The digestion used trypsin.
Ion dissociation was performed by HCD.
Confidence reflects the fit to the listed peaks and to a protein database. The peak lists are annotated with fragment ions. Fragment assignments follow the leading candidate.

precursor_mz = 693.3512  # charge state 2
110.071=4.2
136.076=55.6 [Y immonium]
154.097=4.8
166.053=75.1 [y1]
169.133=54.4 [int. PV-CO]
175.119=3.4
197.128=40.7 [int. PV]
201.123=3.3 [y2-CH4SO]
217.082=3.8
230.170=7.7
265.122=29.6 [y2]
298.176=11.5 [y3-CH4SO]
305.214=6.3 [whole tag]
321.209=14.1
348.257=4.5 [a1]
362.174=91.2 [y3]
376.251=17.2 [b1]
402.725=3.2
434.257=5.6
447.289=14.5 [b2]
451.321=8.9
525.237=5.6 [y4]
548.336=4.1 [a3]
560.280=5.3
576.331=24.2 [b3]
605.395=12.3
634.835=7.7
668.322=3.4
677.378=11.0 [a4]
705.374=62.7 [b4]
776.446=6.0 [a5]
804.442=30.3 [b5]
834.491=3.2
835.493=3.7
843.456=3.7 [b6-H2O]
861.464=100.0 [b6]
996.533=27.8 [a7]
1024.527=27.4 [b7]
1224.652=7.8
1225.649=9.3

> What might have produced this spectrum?
(+304.21)-AAEEVGYPVM(+15.99)
ID confidence: 99%

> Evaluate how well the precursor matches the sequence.
Error in ppm: +0.7 (calculated m/z 693.3507).

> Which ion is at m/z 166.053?
m/z 166.053 is y1: the last residue (M), charge 1+.

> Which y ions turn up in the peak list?
y1, y2, y3 and y4.